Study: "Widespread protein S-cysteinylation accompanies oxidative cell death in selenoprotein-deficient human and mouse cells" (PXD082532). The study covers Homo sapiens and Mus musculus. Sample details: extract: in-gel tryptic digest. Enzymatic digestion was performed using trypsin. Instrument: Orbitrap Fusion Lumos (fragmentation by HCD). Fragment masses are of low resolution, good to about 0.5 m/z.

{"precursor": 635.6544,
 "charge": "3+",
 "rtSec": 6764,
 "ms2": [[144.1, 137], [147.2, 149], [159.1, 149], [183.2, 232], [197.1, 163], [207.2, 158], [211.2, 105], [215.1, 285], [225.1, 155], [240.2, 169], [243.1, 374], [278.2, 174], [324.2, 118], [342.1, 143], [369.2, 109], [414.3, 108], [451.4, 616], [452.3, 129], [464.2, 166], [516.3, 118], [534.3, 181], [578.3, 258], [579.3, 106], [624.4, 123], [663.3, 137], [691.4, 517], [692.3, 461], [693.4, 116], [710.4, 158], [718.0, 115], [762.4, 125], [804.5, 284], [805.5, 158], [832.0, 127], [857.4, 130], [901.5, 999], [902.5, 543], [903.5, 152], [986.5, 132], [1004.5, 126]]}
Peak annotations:
144.1  a1
147.2  y1
159.1  imm W
215.1  a2
225.1  b2-H2O
243.1  b2
278.2  y2
324.2  b3-H2O
342.1  b3
451.4  y7^2
464.2  y3
516.3  y8^2 or y12-H2O^3
578.3  y4
579.3  y4 isotope
691.4  y5
710.4  b6-H2O
718.0  y11^2
804.5  y6
805.5  y6 isotope
832.0  y13^2
901.5  y7
902.5  y7 isotope
986.5  b8-H2O
1004.5  b8
Rank 1: (+42.01)-EAVEKEFEPLLNWMK, probability 75%; or none of these, probability 25%